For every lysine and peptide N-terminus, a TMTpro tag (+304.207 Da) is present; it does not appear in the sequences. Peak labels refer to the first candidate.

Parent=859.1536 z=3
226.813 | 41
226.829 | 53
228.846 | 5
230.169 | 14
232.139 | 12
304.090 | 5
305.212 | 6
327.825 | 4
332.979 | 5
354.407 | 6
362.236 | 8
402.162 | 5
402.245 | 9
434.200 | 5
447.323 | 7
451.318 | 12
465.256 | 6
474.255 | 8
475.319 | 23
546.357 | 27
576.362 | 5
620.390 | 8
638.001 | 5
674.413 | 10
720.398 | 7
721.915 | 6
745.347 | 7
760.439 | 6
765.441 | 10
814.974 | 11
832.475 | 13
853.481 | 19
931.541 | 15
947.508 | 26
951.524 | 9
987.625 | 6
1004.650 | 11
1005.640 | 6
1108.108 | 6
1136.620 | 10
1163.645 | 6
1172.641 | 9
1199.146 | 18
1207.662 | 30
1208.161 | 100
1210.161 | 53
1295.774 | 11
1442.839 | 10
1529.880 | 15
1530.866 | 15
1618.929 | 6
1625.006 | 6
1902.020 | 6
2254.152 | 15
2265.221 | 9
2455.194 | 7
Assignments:
- y(2), 232.139
- intact tag, 305.212
- b(1), 362.236
- int(QGTD), 402.162
- y(4), 402.245
- a(2), 447.323
- b(2), 475.319
- b(3), 546.357
- y(8)^2+, 576.362
- b(4), 674.413
- y(11)^2+, 721.915
- y(12)^2+, 765.441
- y(13)^2+, 814.974
- b(6), 832.475
- precursor-NH3^3+, 853.481
- b(7), 947.508
- y(16)^2+, 951.524
- y(7)-NH3, 987.625
- y(7), 1004.650
- b(18)-H2O^2+, 1163.645
- y(10), 1295.774
- y(11), 1442.839
- y(12), 1529.880
- y(16), 1902.020
Sequence: GLAQGTDVSFGSFGLKAVGR, 99%
PTMs: only the fixed ones; Theoretical neutral mass: 2574.4415 Da; Mass error: -1.0 ppm; Neutral mass: 2574.439 Da

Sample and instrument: Digest: trypsin. What were the spectra measured on? Orbitrap Fusion Lumos.